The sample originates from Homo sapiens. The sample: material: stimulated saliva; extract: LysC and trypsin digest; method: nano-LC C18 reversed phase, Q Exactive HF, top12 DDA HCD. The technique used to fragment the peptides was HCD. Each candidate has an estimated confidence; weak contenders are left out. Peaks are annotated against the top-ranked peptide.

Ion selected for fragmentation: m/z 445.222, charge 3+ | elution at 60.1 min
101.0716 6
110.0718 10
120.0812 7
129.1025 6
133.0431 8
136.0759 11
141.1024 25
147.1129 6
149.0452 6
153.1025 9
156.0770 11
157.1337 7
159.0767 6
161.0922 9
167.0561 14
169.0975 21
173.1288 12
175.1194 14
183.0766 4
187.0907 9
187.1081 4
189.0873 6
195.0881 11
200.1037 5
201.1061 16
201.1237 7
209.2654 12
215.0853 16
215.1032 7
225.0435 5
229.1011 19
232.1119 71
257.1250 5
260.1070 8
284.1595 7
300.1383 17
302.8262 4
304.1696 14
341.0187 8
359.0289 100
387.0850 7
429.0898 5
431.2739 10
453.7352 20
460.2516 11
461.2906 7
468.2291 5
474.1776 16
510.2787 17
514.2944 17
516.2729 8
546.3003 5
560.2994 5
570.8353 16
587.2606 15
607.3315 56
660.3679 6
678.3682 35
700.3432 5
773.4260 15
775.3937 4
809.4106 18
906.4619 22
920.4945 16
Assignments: 110.0718 [immonium H]; 133.0431 [a1]; 175.1194 [y1]; 232.1119 [a2]; 260.1070 [b2]; 300.1383 [internal APM]; 304.1696 [y5++]; 453.7352 [y8++]; 468.2291 [internal PAPMA]; 510.2787 [y4]; 607.3315 [y5]; 678.3682 [y6]; 809.4106 [y7]; 906.4619 [y8]
Sequences that fit:
* C(+57.02)VPAPMAPPHTR, 99%
Mods: carbamidomethylation on C1; Bonds covered: 7 of 11; Organism: Homo sapiens; Neutral mass: 1332.644 Da